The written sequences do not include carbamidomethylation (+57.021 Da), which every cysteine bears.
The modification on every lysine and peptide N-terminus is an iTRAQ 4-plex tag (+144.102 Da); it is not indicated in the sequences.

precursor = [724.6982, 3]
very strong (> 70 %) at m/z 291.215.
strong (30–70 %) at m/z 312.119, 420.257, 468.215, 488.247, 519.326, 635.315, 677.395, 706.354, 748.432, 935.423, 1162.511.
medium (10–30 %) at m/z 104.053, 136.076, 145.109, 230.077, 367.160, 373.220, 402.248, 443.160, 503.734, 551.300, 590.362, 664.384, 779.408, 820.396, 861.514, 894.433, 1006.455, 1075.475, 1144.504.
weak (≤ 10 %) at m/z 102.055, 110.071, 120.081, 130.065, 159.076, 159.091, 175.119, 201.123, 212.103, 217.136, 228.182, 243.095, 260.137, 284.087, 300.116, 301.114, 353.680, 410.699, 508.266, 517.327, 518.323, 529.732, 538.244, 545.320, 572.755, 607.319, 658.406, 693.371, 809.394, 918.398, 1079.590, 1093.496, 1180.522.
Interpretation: DLDFANDASSMLASAVEK, probability 0.99
Modified residues: only the fixed ones | Elemental formula: C87[13C]6H150N22[15N]2O33S | Precursor error: +3.1 ppm | Explained intensity: 68% | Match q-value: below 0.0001 | Source protein: Inositol 1,4,5-trisphosphate-gated calcium channel ITPR3 (Itpr3, P70227) | Protein positions: 441-458 | Protein's organism: Mus musculus | Order not shown by the fragments: none
Peaks accounted for:
291.215,y1
420.257,y2
519.326,y3
590.362,y4
677.395,y5
748.432,y6
861.514,y7
1079.590,y9
260.137,b1
373.220,b2
488.247,b3
635.315,b4
706.354,b5
820.396,b6
935.423,b7
1006.455,b8
1093.496,b9
1180.522,b10
402.248,y2-18
918.398,b7-17
1075.475,b9-18
1162.511,b10-18
607.319,a4
159.076,int(AS)
230.077,int(ND)
301.114,int(AND)
102.055,immonium E
104.053,immonium M
120.081,immonium F
145.109,cleaved tag

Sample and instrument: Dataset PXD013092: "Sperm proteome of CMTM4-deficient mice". The analysed material came from Mus musculus. The sample: material: sperm; itraq mix: Cmtm4 knockout and wild type. The proteins had been digested by trypsin. The experiment used Q Exactive as its mass spectrometer.